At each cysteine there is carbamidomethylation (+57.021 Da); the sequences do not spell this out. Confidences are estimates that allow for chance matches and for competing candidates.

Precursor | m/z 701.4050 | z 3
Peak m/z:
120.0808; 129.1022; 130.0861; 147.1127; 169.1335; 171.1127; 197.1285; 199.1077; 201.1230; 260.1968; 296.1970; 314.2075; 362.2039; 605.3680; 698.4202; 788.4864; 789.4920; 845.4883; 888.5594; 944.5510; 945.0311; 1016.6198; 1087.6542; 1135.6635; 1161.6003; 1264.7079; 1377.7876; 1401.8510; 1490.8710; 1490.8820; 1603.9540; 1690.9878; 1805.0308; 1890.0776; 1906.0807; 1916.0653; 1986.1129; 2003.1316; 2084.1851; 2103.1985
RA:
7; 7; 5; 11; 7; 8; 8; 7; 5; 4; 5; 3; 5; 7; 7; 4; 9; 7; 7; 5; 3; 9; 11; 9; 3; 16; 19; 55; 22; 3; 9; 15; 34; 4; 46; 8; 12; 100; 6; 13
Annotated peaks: 147.1127 [y1]; 260.1968 [y2]; 605.3680 [y5]; 1135.6635 [y9]; 1264.7079 [y10]; 1377.7876 [y11]; 1490.8710 [y12]; 1603.9540 [y13]; 1690.9878 [y14]; 1805.0308 [y15]; 1906.0807 [y16]; 2003.1316 [y17]; 197.1285 [b2]; 129.1022 [y1-H2O]; 130.0861 [y1-NH3]; 945.0311 [y16-NH3++]; 1986.1129 [y17-NH3]; 169.1335 [a2]; 171.1127 [internal PT-CO]; 199.1077 [internal PT]; 201.1230 [internal SL]; 296.1970 [internal SLL-H2O]; 314.2075 [internal SLL]; 120.0808 [imm. F]
Top candidate: VPTNSLLIENFLRPFTLK (confident)
Modifications: none | Chemical formula: C99H160N24O26 | Calculated mass: 2101.1936 Da | Precursor error: -0.2 ppm | Matched intensity: 70% | Precursor neutral mass: 2101.193 Da

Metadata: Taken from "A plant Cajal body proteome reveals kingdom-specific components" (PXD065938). Sample: Nicotiana benthamiana. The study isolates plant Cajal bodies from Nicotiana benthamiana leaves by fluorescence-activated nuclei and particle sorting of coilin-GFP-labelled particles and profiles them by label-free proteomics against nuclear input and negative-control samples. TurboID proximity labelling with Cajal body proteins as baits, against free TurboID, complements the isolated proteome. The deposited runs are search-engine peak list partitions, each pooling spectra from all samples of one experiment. Recorded for this sample: material: leaf nuclear fractions and isolated Cajal bodies; extract: fluorescence-activated sorted nuclei and particles, crosslink reversed; method: label-free, Orbitrap Exploris 480, top20 HCD; pooled peak list. Proteins were digested with trypsin. Charge deconvolution was applied to those fragments whose charge was readable.